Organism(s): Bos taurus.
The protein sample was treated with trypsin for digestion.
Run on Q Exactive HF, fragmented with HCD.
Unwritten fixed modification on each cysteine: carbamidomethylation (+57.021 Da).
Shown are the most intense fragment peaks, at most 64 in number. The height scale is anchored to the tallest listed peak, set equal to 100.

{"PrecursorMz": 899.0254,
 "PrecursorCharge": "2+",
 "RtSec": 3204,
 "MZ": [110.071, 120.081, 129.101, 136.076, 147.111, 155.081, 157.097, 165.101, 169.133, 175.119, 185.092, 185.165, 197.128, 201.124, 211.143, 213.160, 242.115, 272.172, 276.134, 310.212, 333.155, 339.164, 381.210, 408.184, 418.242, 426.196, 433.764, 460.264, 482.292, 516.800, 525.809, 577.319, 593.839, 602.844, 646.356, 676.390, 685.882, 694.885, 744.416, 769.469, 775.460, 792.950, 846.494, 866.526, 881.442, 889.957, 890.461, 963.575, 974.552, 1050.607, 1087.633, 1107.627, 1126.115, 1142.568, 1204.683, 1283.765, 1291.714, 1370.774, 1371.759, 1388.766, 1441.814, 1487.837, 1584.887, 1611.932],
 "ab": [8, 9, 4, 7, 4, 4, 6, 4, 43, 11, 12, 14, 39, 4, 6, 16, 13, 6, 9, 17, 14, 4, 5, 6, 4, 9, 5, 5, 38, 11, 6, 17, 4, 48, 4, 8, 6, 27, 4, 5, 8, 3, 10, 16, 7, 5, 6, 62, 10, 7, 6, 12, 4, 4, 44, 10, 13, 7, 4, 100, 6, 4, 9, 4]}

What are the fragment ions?
175.12 y1; 460.26 y3; 769.47 y6; 866.53 y7; 963.58 y8; 482.29 y8++; 1050.61 y9; 525.81 y9++; 1107.63 y10; 1204.68 y11; 602.84 y11++; 1291.71 y12; 646.36 y12++; 1388.77 y13; 694.89 y13++; 1487.84 y14; 744.42 y14++; 1584.89 y15; 792.95 y15++; 213.16 b2; 310.21 b3; 516.80 y9-H2O++; 593.84 y11-H2O++; 685.88 y13-H2O++; 185.17 a2; 155.08 int(PG); 157.10 int(PS-CO); 169.13 int(VP-CO); 185.09 int(PS); 197.13 int(VP); 211.14 int(PL); 242.12 int(SPG); 339.16 int(PSPG); 381.21 int(PVPS); 426.20 int(PSPGS)

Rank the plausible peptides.
  LVPVPSPGSPPPLVVWR (99%)

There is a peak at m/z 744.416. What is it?
m/z 744.416 corresponds to y14++, i.e. the last 14 residues (VPSPGSPPPLVVWR), charge 2+.

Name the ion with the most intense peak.
m/z 1388.766, ion y13, the last 13 residues (PSPGSPPPLVVWR), charge 1+.

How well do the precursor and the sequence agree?
Against the calculated m/z of 899.0247, the error is +0.8 ppm.

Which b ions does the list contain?
b2 and b3.